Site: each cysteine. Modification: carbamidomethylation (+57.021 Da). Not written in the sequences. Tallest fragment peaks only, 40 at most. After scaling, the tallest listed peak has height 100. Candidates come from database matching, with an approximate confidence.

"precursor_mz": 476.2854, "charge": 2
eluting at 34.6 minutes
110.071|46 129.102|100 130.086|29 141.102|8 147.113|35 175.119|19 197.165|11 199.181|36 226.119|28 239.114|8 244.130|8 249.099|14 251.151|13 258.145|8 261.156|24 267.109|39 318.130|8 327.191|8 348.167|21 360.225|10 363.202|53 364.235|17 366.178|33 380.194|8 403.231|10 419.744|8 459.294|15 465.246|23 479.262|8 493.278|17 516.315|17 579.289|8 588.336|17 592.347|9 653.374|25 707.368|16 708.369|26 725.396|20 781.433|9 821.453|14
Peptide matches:
1. IIHEVVNK [0.99]
Chemical formula: C43H74N12O12
Theoretical neutral mass: 950.5549 Da
Intensity explained: 80%
Backbone bonds with an ion: 7 of 7
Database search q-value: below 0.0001
From protein: R3H domain protein (HMPREF0397_1504, D5RE69)
Residues: 216-223
Observed mass: 950.556 Da
Order not fixed by the main ion series: none
Identified fragments: 129.102 = y1-H2O+ | 363.202 = y6++ | 110.071 = imm(H) | 267.109 = internal-HE | 199.181 = a2+ | 147.113 = y1+ | 366.178 = internal-HEV | 130.086 = y1-NH3+ | 708.369 = y6-NH3+ | 261.156 = y2+ | 465.246 = internal-HEVV | 348.167 = internal-HEV-H2O | 725.396 = y6+ | 588.336 = y5+ | 364.235 = b3+ | 493.278 = b4+ | 459.294 = y4+ | 249.099 = internal-HE-H2O | 821.453 = y7-NH3+ | 251.151 = internal-IH | 360.225 = y3+ | 403.231 = b7++ | 592.347 = b5+ | 479.262 = internal-IHEV | 380.194 = internal-IHE | 419.744 = y7++ | 244.130 = y2-NH3+ | 239.114 = internal-HE-CO

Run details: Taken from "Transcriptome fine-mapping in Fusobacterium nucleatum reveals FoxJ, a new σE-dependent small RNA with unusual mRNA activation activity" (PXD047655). The analysed material came from Fusobacterium nucleatum subsp. nucleatum ATCC 23726. Sample details: strain: ATCC 23726; material: cells; genome: NZ_CP028109.1. Digestion enzyme: trypsin. For these measurements the instrument was Orbitrap Fusion and fragmentation was done by HCD.